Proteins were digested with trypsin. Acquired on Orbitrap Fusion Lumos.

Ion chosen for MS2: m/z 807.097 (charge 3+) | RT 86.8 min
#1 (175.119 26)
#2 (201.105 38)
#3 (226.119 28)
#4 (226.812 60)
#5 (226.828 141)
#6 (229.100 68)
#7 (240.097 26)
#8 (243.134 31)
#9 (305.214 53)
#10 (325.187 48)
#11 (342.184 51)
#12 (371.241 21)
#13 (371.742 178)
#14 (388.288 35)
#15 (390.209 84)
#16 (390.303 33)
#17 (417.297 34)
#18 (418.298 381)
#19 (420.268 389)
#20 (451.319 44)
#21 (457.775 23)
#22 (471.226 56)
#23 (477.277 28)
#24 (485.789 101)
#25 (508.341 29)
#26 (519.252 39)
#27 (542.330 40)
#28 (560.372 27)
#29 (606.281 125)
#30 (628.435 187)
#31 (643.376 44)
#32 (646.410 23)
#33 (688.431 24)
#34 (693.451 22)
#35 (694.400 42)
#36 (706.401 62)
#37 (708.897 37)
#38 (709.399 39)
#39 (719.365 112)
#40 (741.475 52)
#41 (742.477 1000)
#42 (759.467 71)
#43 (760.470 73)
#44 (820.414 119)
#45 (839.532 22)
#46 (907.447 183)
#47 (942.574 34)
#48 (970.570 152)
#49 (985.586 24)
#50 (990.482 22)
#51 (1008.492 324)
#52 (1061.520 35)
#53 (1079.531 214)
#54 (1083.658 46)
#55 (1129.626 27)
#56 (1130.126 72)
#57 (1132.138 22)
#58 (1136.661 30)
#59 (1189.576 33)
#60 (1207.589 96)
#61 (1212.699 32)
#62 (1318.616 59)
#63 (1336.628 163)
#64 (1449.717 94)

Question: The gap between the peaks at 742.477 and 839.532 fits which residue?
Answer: A difference of 97.055 is observed; it matches proline (P), residue mass 97.053.

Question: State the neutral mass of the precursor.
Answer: Taking the proton mass 1.00728 off the m/z and then multiplying by 3 gives 2418.269 Da.

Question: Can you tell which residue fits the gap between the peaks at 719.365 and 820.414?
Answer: Between the peaks lies a gap of 101.049, matching threonine (T), for which the residue mass is 101.048.

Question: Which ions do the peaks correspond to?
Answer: 175.119 y1 +R | 390.209 y3 +SQ | 519.252 y4 +E | 606.281 y5 +S | 719.365 y6 +L | 820.414 y7 +T | 907.447 y8 +S | 1008.492 y9 +T | 1079.531 y10 +A | 1207.589 y11 +Q | 1336.628 y12 +E | 1449.717 y13 +I | 418.298 b1 +[+304.2071]-L | 628.435 b3 +PL | 742.477 b4 +N | 839.532 b5 +P | 970.570 b6 +M | 1083.658 b7 +I | 1212.699 b8 +E | 990.482 y9-H2O | 1061.520 y10-H2O | 1189.576 y11-H2O | 1318.616 y12-H2O | 390.303 a1 | 942.574 a6 | 201.105 internal-PM-CO | 229.100 internal-PM | 243.134 internal-IE | 325.187 internal-PLN | 342.184 internal-PMI | 471.226 internal-PMIE | 305.214 whole tag

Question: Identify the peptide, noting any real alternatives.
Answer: [+304.2071]-LPLNPMIEQATSTLSESQR (secure, 99%)

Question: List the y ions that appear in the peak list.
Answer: y1, y3, y4, y5, y6, y7, y8, y9, y10, y11, y12 and y13.

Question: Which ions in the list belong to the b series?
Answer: b1, b3, b4, b5, b6, b7 and b8.